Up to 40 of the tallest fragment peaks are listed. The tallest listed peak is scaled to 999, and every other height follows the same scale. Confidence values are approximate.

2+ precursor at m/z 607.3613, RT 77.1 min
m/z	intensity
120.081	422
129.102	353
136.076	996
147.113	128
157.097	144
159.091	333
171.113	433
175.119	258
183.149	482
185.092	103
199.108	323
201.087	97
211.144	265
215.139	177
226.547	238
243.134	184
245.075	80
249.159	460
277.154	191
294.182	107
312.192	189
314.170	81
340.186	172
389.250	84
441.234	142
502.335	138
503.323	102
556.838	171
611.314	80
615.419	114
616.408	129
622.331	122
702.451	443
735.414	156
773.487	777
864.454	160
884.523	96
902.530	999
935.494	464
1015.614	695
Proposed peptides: {"TPLEASILTLR": "99%"}
Modifications: none
Theoretical neutral mass: 1212.7078 Da
Precursor mass error: +0.2 ppm
Intensity explained: 58%
Cleavages seen: 9 of 10
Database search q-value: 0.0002
Taxon: Fervidobacterium pennivorans
Neutral mass: 1212.708 Da
Order not shown by the fragments: T9-L10
Ions assigned:
171.113,a2+
175.119,y1+
183.149,internal PL-CO
199.108,b2+
201.087,internal EA
211.144,internal PL
215.139,internal LT
243.134,internal LE
294.182,b3-H2O+
312.192,b3+
314.170,internal LEA
340.186,internal PLE
389.250,y3+
441.234,b4+
502.335,y4+
556.838,y10++
615.419,y5+
702.451,y6+
773.487,y7+
884.523,y8-H2O+
902.530,y8+
1015.614,y9+
Probably mixed in: YLAELFNVSR/2 at m/z 606.32, with b2+ 277.154, y5+ 622.331, y6+ 735.414, y7+ 864.454, y8+ 935.494

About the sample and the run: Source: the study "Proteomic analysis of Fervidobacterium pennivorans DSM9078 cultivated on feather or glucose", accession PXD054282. organism=Fervidobacterium pennivorans DSM 9078. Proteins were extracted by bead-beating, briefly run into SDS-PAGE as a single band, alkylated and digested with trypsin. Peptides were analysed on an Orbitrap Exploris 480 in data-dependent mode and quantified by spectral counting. Sample details: strain: DSM 9078; genome: CP003260. Protein digestion was performed with trypsin. Spectrometer: Orbitrap Exploris 480.